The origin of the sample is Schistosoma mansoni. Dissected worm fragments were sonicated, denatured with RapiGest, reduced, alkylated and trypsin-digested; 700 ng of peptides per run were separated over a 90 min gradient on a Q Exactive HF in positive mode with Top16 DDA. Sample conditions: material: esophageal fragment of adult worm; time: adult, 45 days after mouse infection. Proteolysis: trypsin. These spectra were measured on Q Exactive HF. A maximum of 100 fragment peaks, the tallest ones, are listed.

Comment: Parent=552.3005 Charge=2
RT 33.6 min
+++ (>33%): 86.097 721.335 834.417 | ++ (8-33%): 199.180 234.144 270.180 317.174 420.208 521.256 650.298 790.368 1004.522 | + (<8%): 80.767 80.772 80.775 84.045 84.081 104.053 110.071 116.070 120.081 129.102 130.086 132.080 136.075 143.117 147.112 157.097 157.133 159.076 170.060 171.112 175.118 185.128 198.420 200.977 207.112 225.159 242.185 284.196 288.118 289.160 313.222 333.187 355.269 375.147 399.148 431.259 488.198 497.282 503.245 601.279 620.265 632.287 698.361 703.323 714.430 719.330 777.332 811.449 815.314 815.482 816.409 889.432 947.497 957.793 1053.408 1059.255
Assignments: 86.097: imm(L/I) | 721.335: y_7 | 834.417: y_8 | 521.256: y_5 | 650.298: y_6 | 1004.522: y_10 | 270.180: b_3 | 234.144: y_2 | 420.208: y_4 | 129.102: a_2 | 157.097: b_2 | 632.287: y_6-H2O | 84.081: imm(K-NH3) | 816.409: y_8-H2O | 147.112: y_1 | 703.323: y_7-H2O | 143.117: int(GI-CO) | 284.196: int(GII) | 288.118: int(ETG) | 947.497: y_9 | 185.128: int(IA) | 503.245: y_5-H2O | 130.086: y_1-NH3 | 157.133: int(IA-CO) | 171.112: int(GI) | 242.185: a_3 | 84.045: imm(E-H2O) | 159.076: int(TG) | 375.147: int(TGES)
ID: VGIIAETGESK, probability 0.99
PTMs: none | Formula: C47H82N12O18 | Theoretical neutral mass: 1102.5870 Da | Explained intensity: 78% | Cleavages seen: 9 of 10 | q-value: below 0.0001 | Order not fixed by the main ion series: G8-E9